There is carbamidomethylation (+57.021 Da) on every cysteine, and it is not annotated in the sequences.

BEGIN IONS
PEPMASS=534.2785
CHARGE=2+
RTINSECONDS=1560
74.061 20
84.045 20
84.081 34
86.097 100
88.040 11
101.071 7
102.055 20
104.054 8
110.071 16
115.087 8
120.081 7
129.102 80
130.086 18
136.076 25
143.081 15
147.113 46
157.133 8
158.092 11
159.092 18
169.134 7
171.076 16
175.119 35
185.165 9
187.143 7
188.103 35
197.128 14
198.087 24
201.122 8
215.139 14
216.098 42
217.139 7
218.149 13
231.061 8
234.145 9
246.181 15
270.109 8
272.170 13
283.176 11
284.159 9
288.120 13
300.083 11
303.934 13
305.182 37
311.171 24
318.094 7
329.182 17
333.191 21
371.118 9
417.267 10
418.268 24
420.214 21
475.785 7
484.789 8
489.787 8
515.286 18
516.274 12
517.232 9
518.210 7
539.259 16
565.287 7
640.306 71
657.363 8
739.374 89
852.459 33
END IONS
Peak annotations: 175.119 is y1 | 539.259 is y4 | 640.306 is y5 | 739.374 is y6 | 852.459 is y7 | 216.098 is b2 | 329.182 is b3 | 158.092 is y1-NH3 | 198.087 is b2-H2O | 311.171 is b3-H2O | 188.103 is a2 | 187.143 is internal TI-CO | 197.128 is internal TI-H2O | 201.122 is internal VT | 215.139 is internal TI | 74.061 is immonium T | 86.097 is immonium L/I | 136.076 is immonium Y
Proposed peptides:
1) NTIVTSYNR (confidence 99%)
Formula: C45H74N14O16; Calculated monoisotopic mass: 1066.5407 Da; Error: +1.6 ppm; Share of listed intensity explained: 46%; Bonds covered: 5 of 8; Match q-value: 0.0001; Source protein: Aconitate hydratase, mitochondrial (Aco2, Q99KI0); Protein positions: 466-474

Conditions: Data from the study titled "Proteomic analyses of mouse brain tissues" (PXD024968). Source organism: Mus musculus. The protease here was trypsin. How were the spectra acquired? On Q Exactive HF, using HCD.